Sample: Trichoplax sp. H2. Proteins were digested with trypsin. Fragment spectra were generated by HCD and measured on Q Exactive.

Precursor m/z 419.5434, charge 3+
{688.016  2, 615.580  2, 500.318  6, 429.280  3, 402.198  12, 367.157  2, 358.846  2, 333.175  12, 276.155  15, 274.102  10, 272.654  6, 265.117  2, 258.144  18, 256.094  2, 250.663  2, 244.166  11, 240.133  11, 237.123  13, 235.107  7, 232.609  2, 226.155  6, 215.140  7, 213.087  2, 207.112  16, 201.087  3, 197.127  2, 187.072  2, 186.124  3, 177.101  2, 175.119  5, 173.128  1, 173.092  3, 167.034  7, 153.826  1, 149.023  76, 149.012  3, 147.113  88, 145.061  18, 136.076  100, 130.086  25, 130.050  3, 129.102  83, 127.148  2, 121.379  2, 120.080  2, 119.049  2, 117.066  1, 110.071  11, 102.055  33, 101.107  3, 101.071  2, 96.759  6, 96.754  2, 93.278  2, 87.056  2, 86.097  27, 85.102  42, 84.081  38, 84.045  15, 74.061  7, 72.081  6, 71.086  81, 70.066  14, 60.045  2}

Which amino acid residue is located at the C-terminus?
Lysine, written K.

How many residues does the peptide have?
It contains 11 residues.

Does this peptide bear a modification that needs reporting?
No.

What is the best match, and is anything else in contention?
1) YAETYEAGKPK, probability 0.95

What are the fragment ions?
136.076 immonium Y, 147.113 y1, 129.102 y1-H2O, 84.081 immonium K-NH3, 102.055 immonium E, 130.086 y1-NH3, 207.112 a2, 84.045 immonium E-H2O, 70.066 immonium P, 244.166 y2, 235.107 b2, 74.061 y1 2+, 226.155 y2-H2O, 500.318 y5, 429.280 y4, 101.107 immonium K, 250.663 y5 2+

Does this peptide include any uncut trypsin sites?
Zero missed sites.

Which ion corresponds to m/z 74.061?
Peak at m/z 74.061, assigned y1 2+: the last residue (K), charge 2+.